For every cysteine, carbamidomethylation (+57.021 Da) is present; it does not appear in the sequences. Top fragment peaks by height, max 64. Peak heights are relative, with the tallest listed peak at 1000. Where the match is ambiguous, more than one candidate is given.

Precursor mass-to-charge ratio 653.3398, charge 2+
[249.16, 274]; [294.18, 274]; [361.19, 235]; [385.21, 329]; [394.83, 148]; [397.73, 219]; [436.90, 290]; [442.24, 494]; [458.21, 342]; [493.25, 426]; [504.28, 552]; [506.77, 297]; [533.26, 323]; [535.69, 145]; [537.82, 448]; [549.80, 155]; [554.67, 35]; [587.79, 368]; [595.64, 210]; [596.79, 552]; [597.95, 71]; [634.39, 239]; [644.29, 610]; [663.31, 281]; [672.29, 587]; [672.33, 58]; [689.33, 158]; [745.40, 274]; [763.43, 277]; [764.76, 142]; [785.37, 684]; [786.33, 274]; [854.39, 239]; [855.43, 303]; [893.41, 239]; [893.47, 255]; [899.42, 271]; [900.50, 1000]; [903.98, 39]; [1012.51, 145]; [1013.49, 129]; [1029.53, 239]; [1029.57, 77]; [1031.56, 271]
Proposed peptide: LYEHEINLFK (99%)
PTMs: none
Chemical formula: C62H92N14O17
Calculated monoisotopic mass: 1304.6765 Da
Precursor mass error: -8.8 ppm
Share of listed intensity explained: 48%
Organism: Bos taurus
Neutral mass: 1304.665 Da
Stretches of unproven order: F9-K10
What each peak is:
[249.16, 274] a2; [294.18, 274] y2; [361.19, 235] ?; [385.21, 329] ?; [394.83, 148] ?; [397.73, 219] ?; [436.90, 290] ?; [442.24, 494] y7-NH3++; [458.21, 342] ?; [493.25, 426] ?; [504.28, 552] y4-NH3; [506.77, 297] b8++; [533.26, 323] ?; [535.69, 145] ?; [537.82, 448] ?; [549.80, 155] ?; [554.67, 35] ?; [587.79, 368] y9-H2O++; [595.64, 210] ?; [596.79, 552] y9++; [597.95, 71] ?; [634.39, 239] y5; [644.29, 610] ?; [663.31, 281] ?; [672.29, 587] b5; [672.33, 58] ?; [689.33, 158] ?; [745.40, 274] ?; [763.43, 277] y6; [764.76, 142] ?; [785.37, 684] b6; [786.33, 274] ?; [854.39, 239] ?; [855.43, 303] ?; [893.41, 239] ?; [893.47, 255] ?; [899.42, 271] b7; [900.50, 1000] y7; [903.98, 39] ?; [1012.51, 145] b8; [1013.49, 129] ?; [1029.53, 239] y8; [1029.57, 77] ?; [1031.56, 271] ?

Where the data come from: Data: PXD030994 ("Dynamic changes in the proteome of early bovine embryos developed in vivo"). Sample source (organism): Bos taurus. Sample details: strain: Holstein (donor dams); material: pooled embryos; setting: developed in vivo; time: blastocyst. Digestion: trypsin. Data acquired on timsTOF Pro.